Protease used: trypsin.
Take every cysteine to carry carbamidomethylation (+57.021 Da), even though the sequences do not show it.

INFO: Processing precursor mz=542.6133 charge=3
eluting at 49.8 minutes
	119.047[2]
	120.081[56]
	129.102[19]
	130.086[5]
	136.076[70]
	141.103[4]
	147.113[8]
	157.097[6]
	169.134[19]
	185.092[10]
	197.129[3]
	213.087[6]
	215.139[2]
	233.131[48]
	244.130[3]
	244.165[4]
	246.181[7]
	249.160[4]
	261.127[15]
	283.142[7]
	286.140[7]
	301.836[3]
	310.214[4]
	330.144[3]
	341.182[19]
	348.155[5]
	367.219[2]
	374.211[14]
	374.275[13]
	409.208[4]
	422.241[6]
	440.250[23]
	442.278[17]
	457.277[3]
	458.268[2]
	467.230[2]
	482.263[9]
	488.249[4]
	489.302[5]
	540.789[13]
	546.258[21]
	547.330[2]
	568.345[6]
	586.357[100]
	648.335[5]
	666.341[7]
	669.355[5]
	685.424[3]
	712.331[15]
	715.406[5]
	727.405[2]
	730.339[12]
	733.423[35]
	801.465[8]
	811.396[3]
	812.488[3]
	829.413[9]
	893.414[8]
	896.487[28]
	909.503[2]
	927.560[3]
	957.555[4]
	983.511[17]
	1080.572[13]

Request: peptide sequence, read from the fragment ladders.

Taking the precursor at m/z 542.6133 with its charge of 3+, we get a neutral mass of 1624.818 Da.

y ladder, read from the C-terminal end, beginning with water plus a proton (19.018):
y1 147.113: +128.095 = K
y2 246.181: +99.068 = V
y3 374.275: +128.094 = K
y4 489.302: +115.027 = D
y5 586.357: +97.055 = P
y6 733.423: +147.066 = F
y7 896.487: +163.064 = Y
y8 983.511: +87.024 = S
y9 1080.572: +97.061 = P
What remains between the final y ion and the whole peptide (MH+)? 545.25 = an unresolved gap

Beginning at a proton (1.007), read the b ions from the N-terminus:
b2 261.127: +260.120 = a gap, perhaps L/I + M(+15.99), or P + Y
b3 374.211: +113.084 = L/I
b5 546.258: +172.047 = a gap, perhaps D + G
b7 730.339: +184.081 = a gap, perhaps P + S
b8 893.414: +163.075 = Y

Result: <gap 260.120>L<gap 172.047>PSYFPDKVK, incomplete where a mass is shown. Leu and Ile weigh the same, so both are written L.

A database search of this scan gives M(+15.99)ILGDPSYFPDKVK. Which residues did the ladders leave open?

- M(+15.99)I: calculated 260.119, observed 260.120
- GD: calculated 172.048, observed 172.047
The peptide's calculated mass is 1624.817 Da.

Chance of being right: 0.99
Fragment annotation:
- 147.113: y1
- 246.181: y2
- 374.275: y3
- 489.302: y4
- 586.357: y5
- 733.423: y6
- 367.219: y6^2
- 896.487: y7
- 983.511: y8
- 1080.572: y9
- 540.789: y9^2
- 261.127: b2
- 374.211: b3
- 546.258: b5
- 730.339: b7
- 893.414: b8
- 129.102: y1-H2O
- 130.086: y1-NH3
- 568.345: y5-H2O
- 715.406: y6-H2O
- 197.129: b2-CH4SO
- 310.214: b3-CH4SO
- 482.263: b5-CH4SO
- 666.341: b7-CH4SO
- 712.331: b7-H2O
- 829.413: b8-CH4SO
- 233.131: a2
- 157.097: int PS-CO
- 185.092: int PS
- 213.087: int DP
- 244.130: int DK
- 286.140: int LGD
- 330.144: int PSY-H2O
- 341.182: int PDK
- 348.155: int PSY
- 440.250: int PDKV
- 488.249: int FPDK
- 120.081: imm. F
- 136.076: imm. Y
Probably mixed in: YLSRPLAVGLDPAVR (3+), giving y4 442.278, y7 727.405, b7 801.465, b9 957.555